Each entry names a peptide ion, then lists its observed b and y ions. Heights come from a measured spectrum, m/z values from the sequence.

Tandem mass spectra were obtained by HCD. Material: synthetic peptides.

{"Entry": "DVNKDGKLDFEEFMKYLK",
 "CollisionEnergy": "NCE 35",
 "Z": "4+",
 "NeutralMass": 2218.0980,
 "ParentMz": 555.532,
 "ions": [[147.113, 100, "y1"], [215.103, 73, "b2"], [260.197, 36, "y2"], [276.181, 5, "y4^2"], [277.160, 5, "y6^3"], [329.146, 18, "b3"], [341.701, 14, "y5^2"], [415.236, 41, "y6^2"], [423.260, 45, "y3"], [435.738, 18, "b8^2"], [457.241, 14, "b4"], [479.757, 14, "y7^2"], [493.251, 23, "b9^2"], [530.946, 5, "y12^3"], [544.278, 32, "y8^2"], [549.953, 59, "y13^3"], [551.355, 41, "y4"], [566.785, 9, "b10^2"], [572.267, 59, "b5"], [588.296, 9, "y14^3"], [617.812, 45, "y9^2"], [629.289, 9, "b6"], [630.994, 18, "y15^3"], [653.977, 5, "b16^3"], [669.008, 68, "y16^3"], [675.326, 55, "y10^2"], [682.396, 32, "y5"], [695.828, 18, "b12^2"], [731.868, 32, "y11^2"], [757.384, 14, "b7"], [769.362, 9, "b13^2"], [824.426, 9, "y13^2"], [829.464, 23, "y6"], [881.940, 18, "y14^2"], [958.507, 18, "y7"], [1087.549, 9, "y8"]]}

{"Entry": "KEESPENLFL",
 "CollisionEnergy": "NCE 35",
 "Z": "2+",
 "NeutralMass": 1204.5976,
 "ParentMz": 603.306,
 "ions": [[132.102, 24, "y1"], [258.145, 6, "b2"], [279.170, 63, "y2"], [286.140, 3, "b5^2"], [350.661, 7, "b6^2"], [387.187, 8, "b3"], [407.682, 11, "b7^2"], [464.225, 12, "b8^2"], [474.219, 24, "b4"], [571.272, 4, "b5"], [700.315, 40, "b6"], [814.358, 100, "b7"], [927.442, 81, "b8"], [1074.510, 8, "b9"]]}

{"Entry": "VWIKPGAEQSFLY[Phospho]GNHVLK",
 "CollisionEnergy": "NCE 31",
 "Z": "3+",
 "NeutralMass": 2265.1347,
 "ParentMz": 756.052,
 "ions": [[147.113, 21, "y1"], [260.197, 14, "y2"], [286.155, 100, "b2"], [359.265, 4, "y3"], [399.239, 14, "b3"], [455.713, 5, "y7^2"], [505.277, 6, "b9^2"], [512.255, 28, "y8^2"], [548.793, 7, "b10^2"], [585.789, 30, "y9^2"], [610.367, 3, "y5"], [629.305, 12, "y10^2"], [667.389, 27, "y6"], [821.885, 6, "y14^2"], [870.411, 81, "y15^2"], [881.488, 11, "b8"], [910.418, 58, "y7"], [934.459, 35, "y16^2"], [991.001, 37, "y17^2"], [1009.547, 5, "b9"], [1023.502, 55, "y8"], [1084.040, 13, "y18^2"], [1096.579, 12, "b10"], [1170.571, 25, "y9"], [1243.647, 5, "b11"], [1257.603, 25, "y10"]]}

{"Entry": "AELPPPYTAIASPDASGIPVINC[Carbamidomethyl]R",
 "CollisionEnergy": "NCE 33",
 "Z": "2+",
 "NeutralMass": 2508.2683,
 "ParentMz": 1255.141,
 "ions": [[175.119, 6, "y1"], [201.087, 17, "b2"], [314.171, 8, "b3"], [335.150, 2, "y2"], [411.224, 6, "b4"], [449.193, 11, "y3"], [508.277, 2, "b5"], [562.277, 9, "y4"], [758.398, 69, "y6"], [869.440, 2, "b8"], [871.482, 3, "y7"], [928.503, 8, "y8"], [940.477, 5, "b9"], [1001.507, 3, "y19^2"], [1015.535, 10, "y9"], [1050.033, 87, "y20^2"], [1086.572, 42, "y10"], [1098.560, 100, "y21^2"], [1124.599, 2, "b11"], [1201.599, 3, "y11"], [1211.631, 2, "b12"], [1298.652, 63, "y12"], [1385.684, 49, "y13"], [1456.721, 57, "y14"], [1569.805, 22, "y15"], [1640.842, 17, "y16"], [1741.890, 10, "y17"]]}

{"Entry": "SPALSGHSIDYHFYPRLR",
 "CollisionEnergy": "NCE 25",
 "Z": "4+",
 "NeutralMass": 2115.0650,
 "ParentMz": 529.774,
 "ions": [[185.092, 14, "b2"], [256.129, 10, "b3"], [325.666, 4, "b7^2"], [369.182, 2, "b8^2"], [369.213, 4, "b4"], [384.542, 4, "y8^3"], [426.248, 1, "y6^2"], [456.245, 1, "b5"], [483.238, 1, "b10^2"], [489.589, 3, "y11^3"], [494.777, 2, "y7^2"], [535.276, 5, "y12^3"], [554.283, 7, "y13^3"], [576.309, 10, "y8^2"], [583.294, 40, "y14^3"], [620.988, 35, "y15^3"], [633.823, 9, "y9^2"], [644.667, 100, "y16^3"], [677.018, 13, "y17^3"], [690.365, 7, "y10^2"], [733.881, 15, "y11^2"], [802.410, 1, "y12^2"], [830.921, 2, "y13^2"], [874.437, 5, "y14^2"], [965.469, 1, "b10"]]}

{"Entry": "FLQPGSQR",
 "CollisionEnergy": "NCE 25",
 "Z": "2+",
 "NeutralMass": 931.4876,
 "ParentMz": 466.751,
 "ions": [[175.119, 2, "y1"], [261.160, 20, "b2"], [272.646, 2, "y5^2"], [303.178, 2, "y2"], [336.675, 5, "y6^2"], [389.218, 16, "b3"], [447.231, 5, "y4"], [544.284, 100, "y5"], [672.342, 26, "y6"], [785.426, 2, "y7"]]}